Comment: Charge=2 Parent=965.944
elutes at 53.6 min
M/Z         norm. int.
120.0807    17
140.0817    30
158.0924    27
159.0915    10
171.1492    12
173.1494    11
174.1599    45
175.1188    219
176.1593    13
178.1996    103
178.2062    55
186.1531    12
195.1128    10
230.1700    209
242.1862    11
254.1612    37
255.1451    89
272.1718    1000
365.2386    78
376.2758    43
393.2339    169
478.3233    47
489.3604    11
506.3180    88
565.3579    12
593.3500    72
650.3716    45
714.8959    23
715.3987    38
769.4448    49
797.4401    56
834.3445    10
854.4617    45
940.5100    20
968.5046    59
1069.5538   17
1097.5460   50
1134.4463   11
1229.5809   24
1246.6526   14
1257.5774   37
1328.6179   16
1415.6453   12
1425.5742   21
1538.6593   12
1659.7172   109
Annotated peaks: y1 +R (175.1188); y2 +P (272.1718); y7 (834.3445); y10 +GNE (1134.4463); y13 +SGF (1425.5742); y14 +I (1538.6593); b1 +(tmt)-Y (393.2339); b2 +I (506.3180); b3 +S (593.3500); b4 +G (650.3716); b5 +F (797.4401); b6 +G (854.4617); b7 +N (968.5046); b8 +E (1097.5460); b9 +C(cam) (1257.5774); b10 +A (1328.6179); b11 +S (1415.6453); b13 +ED (1659.7172); y1-NH3 (158.0924); y2-H2O (254.1612); y2-NH3 (255.1451); a1 (365.2386); a2 (478.3233); a3 (565.3579); a5 (769.4448); a7 (940.5100); a8 (1069.5538); a9 (1229.5809); imm F (120.0807); intact tag (230.1700)
Peptide: (tmt)-YISGFGNEC(cam)ASEDPR
P(correct): 0.99
Other candidates: none close
Molecular formula: C79[13C]4H124N21[15N]O29S | Monoisotopic mass: 1929.8730 Da | Explained intensity: 86% | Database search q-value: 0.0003 | From protein: Homogentisate 1,2-dioxygenase (Hgd, O09173) | Location: 6-20 | Taxon: Mus musculus | Precursor neutral mass: 1929.873 Da

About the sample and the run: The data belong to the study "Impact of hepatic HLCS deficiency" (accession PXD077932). Source organism: Mus musculus. Experimental condition: run type: fraction series; material: liver; genotype: Hlcs floxed; time: 24 h fasted; tmt mix: eGFP-injected control and iCre-injected Hlcs liver knockout; fraction: 14. Proteins were subjected to digestion with trypsin. The mass spectrometer used was Orbitrap Fusion Lumos, with HCD as the fragmentation method.